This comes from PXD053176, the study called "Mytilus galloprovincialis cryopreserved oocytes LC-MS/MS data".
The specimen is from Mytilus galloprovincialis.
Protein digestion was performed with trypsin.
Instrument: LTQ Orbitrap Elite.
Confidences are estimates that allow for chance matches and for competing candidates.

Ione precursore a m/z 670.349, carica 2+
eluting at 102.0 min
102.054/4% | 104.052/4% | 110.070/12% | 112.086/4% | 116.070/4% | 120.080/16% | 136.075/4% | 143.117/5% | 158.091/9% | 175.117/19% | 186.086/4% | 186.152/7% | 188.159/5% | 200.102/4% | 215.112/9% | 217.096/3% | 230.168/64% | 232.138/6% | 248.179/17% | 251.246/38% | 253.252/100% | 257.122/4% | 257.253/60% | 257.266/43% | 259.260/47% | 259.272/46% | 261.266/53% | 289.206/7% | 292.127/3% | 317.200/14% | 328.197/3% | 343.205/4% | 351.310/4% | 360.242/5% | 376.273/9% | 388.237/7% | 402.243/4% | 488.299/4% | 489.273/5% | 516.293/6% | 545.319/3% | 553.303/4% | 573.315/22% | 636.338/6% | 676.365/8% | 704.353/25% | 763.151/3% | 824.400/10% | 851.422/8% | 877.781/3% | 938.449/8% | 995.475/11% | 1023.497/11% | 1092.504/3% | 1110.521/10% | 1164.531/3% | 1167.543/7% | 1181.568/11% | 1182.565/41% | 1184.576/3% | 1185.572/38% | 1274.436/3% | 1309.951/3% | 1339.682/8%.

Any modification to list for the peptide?
Yes, this peptide carries a TMT 6/10/11-plex tag on the N-terminus.

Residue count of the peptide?
Number of residues: 11.

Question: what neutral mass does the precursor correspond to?
The value is 1338.683 Da, the product of (m/z − 1.00728) and 2.

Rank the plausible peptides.
1) [TMT6plex]-SAQGMFSGIGR: 0.99

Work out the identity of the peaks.
230.168  tag ion
704.353  b5
573.315  b4
175.117  y1
120.080  imm. F
317.200  b1
1023.497  y10
995.475  b8
824.400  y8
215.112  y2-NH3
158.091  y1-NH3
938.449  b7
1339.682  prec
851.422  b6
388.237  b2
289.206  a1
516.293  b3
232.138  y2
636.338  y6
489.273  y5
360.242  a2
488.299  a3
257.122  internal AQG
402.243  y4
104.052  imm. M
112.086  imm. R-NH3
328.197  y3-NH3
292.127  internal FSG
545.319  a4